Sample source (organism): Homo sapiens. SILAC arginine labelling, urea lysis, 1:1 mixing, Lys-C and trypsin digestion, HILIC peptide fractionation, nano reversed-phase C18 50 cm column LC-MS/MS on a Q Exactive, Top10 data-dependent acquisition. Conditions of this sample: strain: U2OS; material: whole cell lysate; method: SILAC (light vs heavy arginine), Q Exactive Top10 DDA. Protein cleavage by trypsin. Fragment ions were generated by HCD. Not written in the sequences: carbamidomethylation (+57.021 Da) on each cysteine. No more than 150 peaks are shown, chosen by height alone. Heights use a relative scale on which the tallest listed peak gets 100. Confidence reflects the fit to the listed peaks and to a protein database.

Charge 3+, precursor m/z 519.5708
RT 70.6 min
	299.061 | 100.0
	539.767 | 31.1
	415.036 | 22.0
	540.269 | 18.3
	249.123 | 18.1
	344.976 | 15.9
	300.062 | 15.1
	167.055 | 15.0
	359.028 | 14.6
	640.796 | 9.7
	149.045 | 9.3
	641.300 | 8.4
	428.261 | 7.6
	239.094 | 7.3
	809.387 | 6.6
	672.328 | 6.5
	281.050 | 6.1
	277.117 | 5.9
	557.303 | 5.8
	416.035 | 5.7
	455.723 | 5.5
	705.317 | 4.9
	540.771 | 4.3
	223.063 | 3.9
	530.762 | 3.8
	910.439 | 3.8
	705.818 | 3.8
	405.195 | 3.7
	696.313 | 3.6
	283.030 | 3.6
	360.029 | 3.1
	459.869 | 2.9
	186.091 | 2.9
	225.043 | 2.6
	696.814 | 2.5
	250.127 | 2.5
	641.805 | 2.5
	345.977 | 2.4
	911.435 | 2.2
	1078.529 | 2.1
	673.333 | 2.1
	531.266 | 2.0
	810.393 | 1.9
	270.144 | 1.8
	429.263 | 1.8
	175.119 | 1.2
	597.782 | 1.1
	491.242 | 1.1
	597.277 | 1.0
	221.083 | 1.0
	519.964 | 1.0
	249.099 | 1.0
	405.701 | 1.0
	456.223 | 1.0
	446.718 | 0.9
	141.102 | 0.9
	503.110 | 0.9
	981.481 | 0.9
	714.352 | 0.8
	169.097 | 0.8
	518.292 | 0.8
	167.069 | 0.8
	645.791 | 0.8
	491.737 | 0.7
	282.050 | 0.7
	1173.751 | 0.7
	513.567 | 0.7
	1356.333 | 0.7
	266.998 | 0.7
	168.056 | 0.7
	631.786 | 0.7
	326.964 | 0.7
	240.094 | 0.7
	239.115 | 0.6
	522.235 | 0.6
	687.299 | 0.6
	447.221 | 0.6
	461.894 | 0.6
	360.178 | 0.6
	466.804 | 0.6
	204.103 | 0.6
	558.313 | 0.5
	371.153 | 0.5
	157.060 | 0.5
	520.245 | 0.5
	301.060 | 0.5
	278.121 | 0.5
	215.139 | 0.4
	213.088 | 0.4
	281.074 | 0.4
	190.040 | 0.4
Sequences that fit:
  FESDPATHN[Deamidated]EPGVR (confidence 99%)
PTMs: deamidation on N9
Chemical formula: C66H97N19O25
Monoisotopic mass: 1555.6903 Da
Error: +0.2 ppm
Bonds covered: 11 of 13
From protein: Septin-11 (SEPTIN11, Q9NVA2)
Residues: 66-79
Species: Homo sapiens
Residues whose order the peaks leave open: P11-V13
Annotation: y1 175.119 | a2 249.123 | a2+i 250.127 | internal PAT 270.144 | b2 277.117 | b2+i 278.121 | internal SDPA 371.153 | y7²⁺ 405.195 | y4 428.261 | y4+i 429.263 | y8-H2O²⁺ 446.718 | y8-H2O²⁺+i 447.221 | y8²⁺ 455.723 | y8²⁺+i 456.223 | y9²⁺ 491.242 | parent-H2O³⁺ 513.567 | y10-H2O²⁺ 530.762 | y10-H2O²⁺+i 531.266 | y10²⁺ 539.767 | y10²⁺+i 540.269 | y10²⁺+2i 540.771 | y5 557.303 | y11²⁺ 597.277 | y11²⁺+i 597.782 | y12-H2O²⁺ 631.786 | y12²⁺ 640.796 | y12²⁺+i 641.300 | y12²⁺+2i 641.805 | y6 672.328 | y6+i 673.333 | y13-H2O²⁺ 696.313 | y13-H2O²⁺+i 696.814 | y13²⁺ 705.317 | y13²⁺+i 705.818 | y7 809.387 | y7+i 810.393 | y8 910.439 | y8+i 911.435 | y9 981.481 | y10 1078.529